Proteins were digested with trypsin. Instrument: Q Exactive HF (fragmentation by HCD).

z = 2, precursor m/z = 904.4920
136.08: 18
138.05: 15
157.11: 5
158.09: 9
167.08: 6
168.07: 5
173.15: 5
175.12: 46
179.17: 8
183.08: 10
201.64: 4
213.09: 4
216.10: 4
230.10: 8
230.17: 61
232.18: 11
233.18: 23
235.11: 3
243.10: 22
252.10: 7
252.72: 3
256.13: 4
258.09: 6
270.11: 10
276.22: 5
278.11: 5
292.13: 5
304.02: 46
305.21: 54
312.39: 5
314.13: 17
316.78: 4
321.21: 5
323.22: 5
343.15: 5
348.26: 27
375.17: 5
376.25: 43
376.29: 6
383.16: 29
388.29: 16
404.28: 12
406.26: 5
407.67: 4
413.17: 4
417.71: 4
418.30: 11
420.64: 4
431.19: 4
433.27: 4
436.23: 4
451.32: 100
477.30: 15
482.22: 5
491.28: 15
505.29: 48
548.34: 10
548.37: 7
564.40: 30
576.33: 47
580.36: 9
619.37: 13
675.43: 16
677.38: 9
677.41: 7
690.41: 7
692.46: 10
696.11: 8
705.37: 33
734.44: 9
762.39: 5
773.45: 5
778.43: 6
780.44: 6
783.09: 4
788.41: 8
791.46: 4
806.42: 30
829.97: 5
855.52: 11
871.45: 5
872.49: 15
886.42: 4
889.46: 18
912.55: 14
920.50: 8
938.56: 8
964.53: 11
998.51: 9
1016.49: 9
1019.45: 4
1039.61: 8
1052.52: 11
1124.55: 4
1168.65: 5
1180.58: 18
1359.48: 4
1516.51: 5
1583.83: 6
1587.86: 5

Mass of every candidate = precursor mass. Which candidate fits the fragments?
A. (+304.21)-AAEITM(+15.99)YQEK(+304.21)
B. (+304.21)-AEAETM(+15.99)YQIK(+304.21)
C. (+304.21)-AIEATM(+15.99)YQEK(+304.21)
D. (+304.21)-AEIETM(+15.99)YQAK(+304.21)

The answer is B, (+304.21)-AEAETM(+15.99)YQIK(+304.21). Looking at matched b and y ions, we get 4 for A, 9 for B, 3 for C and 3 for D.

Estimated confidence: 0.99
Fragment annotation: 136.08 imm(Y) | 305.21 intact tag | 348.26 a1 | 376.25 b1 | 451.32 y1 | 477.30 a2 | 505.29 b2 | 548.34 a3 | 564.40 y2 | 576.33 b3 | 675.43 y3-NH3 | 677.38 a4 | 692.46 y3 | 705.37 b4 | 778.43 a5 | 788.41 b5-H2O | 806.42 b5 | 855.52 y4 | 872.49 precursor-CH4SO^2+ | 889.46 b6-CH4SO | 938.56 y5-CH4SO | 1039.61 y6-CH4SO | 1052.52 b7-CH4SO | 1168.65 y7-CH4SO | 1180.58 b8-CH4SO